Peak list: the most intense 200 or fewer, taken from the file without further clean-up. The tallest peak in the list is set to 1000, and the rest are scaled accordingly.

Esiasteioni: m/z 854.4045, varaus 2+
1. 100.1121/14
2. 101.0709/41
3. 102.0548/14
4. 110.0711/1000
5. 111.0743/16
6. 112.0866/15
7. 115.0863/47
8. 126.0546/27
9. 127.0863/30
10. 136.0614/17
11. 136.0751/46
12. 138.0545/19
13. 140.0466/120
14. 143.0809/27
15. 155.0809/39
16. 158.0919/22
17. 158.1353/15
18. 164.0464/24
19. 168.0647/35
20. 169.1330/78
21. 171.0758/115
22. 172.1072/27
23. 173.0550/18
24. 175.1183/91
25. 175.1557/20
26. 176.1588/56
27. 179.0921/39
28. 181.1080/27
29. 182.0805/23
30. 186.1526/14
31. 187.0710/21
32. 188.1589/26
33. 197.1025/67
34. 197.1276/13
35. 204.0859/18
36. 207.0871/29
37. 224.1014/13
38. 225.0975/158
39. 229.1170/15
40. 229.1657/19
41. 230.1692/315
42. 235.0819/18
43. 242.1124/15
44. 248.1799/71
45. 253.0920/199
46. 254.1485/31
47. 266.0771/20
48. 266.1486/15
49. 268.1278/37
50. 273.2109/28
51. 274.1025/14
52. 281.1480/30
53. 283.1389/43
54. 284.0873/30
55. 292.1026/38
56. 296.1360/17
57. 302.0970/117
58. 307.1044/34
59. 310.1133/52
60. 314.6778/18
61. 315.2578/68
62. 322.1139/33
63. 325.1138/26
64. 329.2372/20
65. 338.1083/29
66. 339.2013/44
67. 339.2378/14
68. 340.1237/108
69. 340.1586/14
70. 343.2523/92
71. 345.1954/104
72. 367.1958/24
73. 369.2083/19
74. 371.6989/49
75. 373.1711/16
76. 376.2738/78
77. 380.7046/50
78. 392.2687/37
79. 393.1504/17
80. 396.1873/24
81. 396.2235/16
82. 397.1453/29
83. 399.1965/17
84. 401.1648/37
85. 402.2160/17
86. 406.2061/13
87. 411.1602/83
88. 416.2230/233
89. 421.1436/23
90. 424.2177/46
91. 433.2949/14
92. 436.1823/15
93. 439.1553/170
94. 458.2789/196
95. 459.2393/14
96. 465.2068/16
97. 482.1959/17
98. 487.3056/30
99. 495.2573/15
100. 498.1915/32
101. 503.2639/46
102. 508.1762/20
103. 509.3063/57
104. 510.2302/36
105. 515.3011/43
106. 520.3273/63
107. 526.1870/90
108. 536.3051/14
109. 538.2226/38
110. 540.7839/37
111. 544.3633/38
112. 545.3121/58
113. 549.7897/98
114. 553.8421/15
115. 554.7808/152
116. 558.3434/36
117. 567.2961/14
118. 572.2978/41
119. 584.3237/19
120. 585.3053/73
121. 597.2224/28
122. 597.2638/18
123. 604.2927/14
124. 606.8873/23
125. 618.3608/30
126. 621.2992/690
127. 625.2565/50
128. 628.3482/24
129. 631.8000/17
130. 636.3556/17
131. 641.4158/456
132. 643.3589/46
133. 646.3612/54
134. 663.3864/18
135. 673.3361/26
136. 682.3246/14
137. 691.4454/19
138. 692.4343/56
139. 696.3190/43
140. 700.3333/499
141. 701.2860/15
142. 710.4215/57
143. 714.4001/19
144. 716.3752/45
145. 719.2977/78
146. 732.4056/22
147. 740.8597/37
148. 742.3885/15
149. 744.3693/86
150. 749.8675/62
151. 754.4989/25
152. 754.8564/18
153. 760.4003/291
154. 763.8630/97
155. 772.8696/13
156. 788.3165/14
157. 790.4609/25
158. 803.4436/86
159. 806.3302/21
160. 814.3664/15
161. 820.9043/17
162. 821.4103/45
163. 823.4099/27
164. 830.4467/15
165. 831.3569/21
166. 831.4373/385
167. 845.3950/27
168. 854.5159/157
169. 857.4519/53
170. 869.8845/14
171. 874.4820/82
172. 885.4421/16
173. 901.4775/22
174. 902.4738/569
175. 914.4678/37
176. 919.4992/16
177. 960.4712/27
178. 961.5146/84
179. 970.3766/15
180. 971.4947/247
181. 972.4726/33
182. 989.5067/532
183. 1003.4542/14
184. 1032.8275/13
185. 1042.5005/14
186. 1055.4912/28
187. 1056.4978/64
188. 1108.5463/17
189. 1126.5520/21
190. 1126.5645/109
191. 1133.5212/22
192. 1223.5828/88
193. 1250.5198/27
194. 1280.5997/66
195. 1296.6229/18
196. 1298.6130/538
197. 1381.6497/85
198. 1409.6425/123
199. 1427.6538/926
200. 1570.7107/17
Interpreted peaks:
m/z 182.0805: y1 +Y
m/z 281.1480: y2 +V
m/z 719.2977: y6
m/z 806.3302: y7 +S
m/z 1250.5198: y12
m/z 343.2523: b1 +(+229.16)-L
m/z 458.2789: b2 +D
m/z 545.3121: b3 +S
m/z 646.3612: b4 +T
m/z 760.4003: b5 +N
m/z 831.4373: b6 +A
m/z 902.4738: b7 +A
m/z 989.5067: b8 +S
m/z 1126.5645: b9 +H
m/z 621.2992: b10++ +D
m/z 1298.6130: b11 +G
m/z 1427.6538: b12 +E
m/z 763.8630: b13++ +V
m/z 701.2860: y6-H2O
m/z 788.3165: y7-H2O
m/z 628.3482: b4-H2O
m/z 742.3885: b5-H2O
m/z 885.4421: b7-NH3
m/z 971.4947: b8-H2O
m/z 972.4726: b8-NH3
m/z 1108.5463: b9-H2O
m/z 554.7808: b9-H2O++
m/z 1223.5828: b10-H2O
m/z 1280.5997: b11-H2O
m/z 1409.6425: b12-H2O
m/z 754.8564: b13-H2O++
m/z 315.2578: a1
m/z 618.3608: a4
m/z 732.4056: a5
m/z 803.4436: a6
m/z 874.4820: a7
m/z 961.5146: a8
m/z 845.3950: parent-H2O++
m/z 115.0863: int AA-CO
m/z 143.0809: int AA
m/z 173.0550: int DG
m/z 187.0710: int GE
m/z 197.1025: int SH-CO
m/z 207.0871: int SH-H2O
m/z 225.0975: int SH
m/z 229.1170: int EV
m/z 253.0920: int HD
m/z 284.0873: int DGE-H2O
m/z 296.1360: int ASH
m/z 302.0970: int DGE
m/z 310.1133: int HDG
m/z 322.1139: int SHD-H2O
m/z 340.1237: int SHD
m/z 397.1453: int SHDG
m/z 401.1648: int DGEV
m/z 411.1602: int ASHD
m/z 439.1553: int HDGE
m/z 102.0548: immonium E
m/z 110.0711: immonium H
m/z 136.0751: immonium Y
m/z 230.1692: tag ion
m/z 111.0743: immonium H isotope
First choice: (+229.16)-LDSTNAASHDGEVY - confident, 99%
Elemental formula: C69[13C]4H111N18[15N]O28 | Calculated mass: 1706.7950 Da | Precursor error: -0.4 ppm | Explained intensity: 60% | Observed mass: 1706.794 Da | Cleavage: one end was not made by the enzyme

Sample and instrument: The sample analysed here came from Nematostella vectensis. Conditions of this sample: material: decellularized mesoglea (extracellular matrix). The protein sample was treated with trypsin for digestion. Instrument for these spectra: Q Exactive.